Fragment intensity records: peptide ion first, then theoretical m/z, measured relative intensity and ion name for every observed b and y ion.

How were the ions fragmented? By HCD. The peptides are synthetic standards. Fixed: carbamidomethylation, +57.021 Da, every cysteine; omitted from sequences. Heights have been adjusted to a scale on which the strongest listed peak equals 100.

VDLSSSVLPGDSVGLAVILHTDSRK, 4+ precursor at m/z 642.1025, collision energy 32
```
147.113   10 y1
169.096   6 y4^3
215.103   11 b2
328.187   7 b3
372.193   5 y6^2
390.246   19 y3
415.219   3 b4
428.735   4 y7^2
505.273   3 y4
534.812   5 y9^2
570.330   10 y10^2
588.992   97 y17^3
606.321   14 y5
626.686   6 y18^3
626.872   5 y11^2
655.383   41 y12^2
688.351   16 b7
704.917   9 y13^2
743.379   24 y6
748.433   16 y14^2
801.435   9 b8
805.947   12 y15^2
834.457   27 y16^2
856.464   23 y7
882.984   100 y17^2
939.526   7 y18^2
969.548   16 y8
1068.616   5 y9
1139.653   9 y10
1309.759   6 y12
```

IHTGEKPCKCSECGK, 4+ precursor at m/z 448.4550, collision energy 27
```
147.113   4 y1
204.134   3 y2
251.150   38 b2
333.682   3 b6^2
352.198   3 b3
364.165   10 y3
370.639   7 y6^2
375.821   12 y9^3
480.541   14 y12^3
493.208   3 y4
514.223   100 y13^3
538.262   4 b5
548.902   8 b14^3
559.910   39 y14^3
563.228   47 y9^2
580.240   8 y5
627.275   3 y10^2
691.797   5 y11^2
720.307   11 y12^2
740.270   7 y6
```

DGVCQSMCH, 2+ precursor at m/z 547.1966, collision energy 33
```
156.077   100 y1
173.056   8 b2
272.124   13 b3
316.107   22 y2
411.638   18 y6^2
447.148   8 y3
461.172   2 y7^2
534.180   28 y4
662.238   7 y5
822.269   35 y6
```

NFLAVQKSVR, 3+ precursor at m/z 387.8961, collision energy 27
```
175.119   5 y1
181.113   1 y3^2
245.161   3 y4^2
262.119   5 b2
274.187   3 y2
309.190   7 y5^2
358.724   26 y6^2
361.219   24 y3
375.203   2 b3
394.243   100 y7^2
446.240   1 b4
450.785   50 y8^2
489.314   21 y4
524.319   11 y9^2
617.373   24 y5
716.441   11 y6
787.478   8 y7
900.562   1 y8
```

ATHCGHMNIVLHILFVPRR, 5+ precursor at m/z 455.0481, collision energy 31
```
173.092   12 b2
175.119   55 y1
214.640   9 y3^2
264.174   2 y4^2
310.151   2 b3
332.635   7 b6^2
337.708   26 y5^2
346.550   33 y8^3
384.245   7 y9^3
394.250   97 y6^2
398.155   2 b7^2
428.273   30 y3
450.793   100 y7^2
455.176   39 b8^2
457.885   3 b12^3
511.718   43 b9^2
519.322   73 y8^2
527.341   11 y4
561.253   12 b10^2
575.864   69 y9^2
582.343   8 y14^3
625.398   48 y10^2
654.694   3 y16^3
664.262   6 b6
674.410   21 y5
681.940   13 y11^2
686.324   3 b12^2
738.962   20 y12^2
787.494   20 y6
804.482   7 y13^2
900.578   8 y7
909.345   3 b8
1022.430   3 b9
1234.582   3 b11
```

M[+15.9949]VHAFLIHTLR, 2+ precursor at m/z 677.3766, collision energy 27
```
175.119   16 y1
247.111   3 b2
384.170   30 b3
389.251   10 y3
455.207   15 b4
526.310   24 y4
554.325   100 y9^2
602.276   12 b5
639.394   20 y5
715.360   11 b6
752.478   21 y6
828.444   14 b7
899.546   47 y7
965.503   6 b8
970.583   59 y8
1107.642   24 y9
```

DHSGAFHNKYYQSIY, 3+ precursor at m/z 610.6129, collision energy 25
```
182.081   99 y1
253.093   51 b2
295.165   23 y2
340.125   8 b3
376.659   11 b7^2
382.197   3 y3
397.147   1 b4
433.681   5 b8^2
468.184   5 b5
497.728   5 b9^2
510.256   3 y4
579.260   9 b10^2
608.293   2 y9^2
615.252   9 b6
660.791   10 b11^2
673.319   2 y5
724.821   28 b12^2
745.857   5 y12^2
768.337   100 b13^2
789.373   13 y13^2
824.879   32 b14^2
866.354   2 b8
1078.520   3 y8
```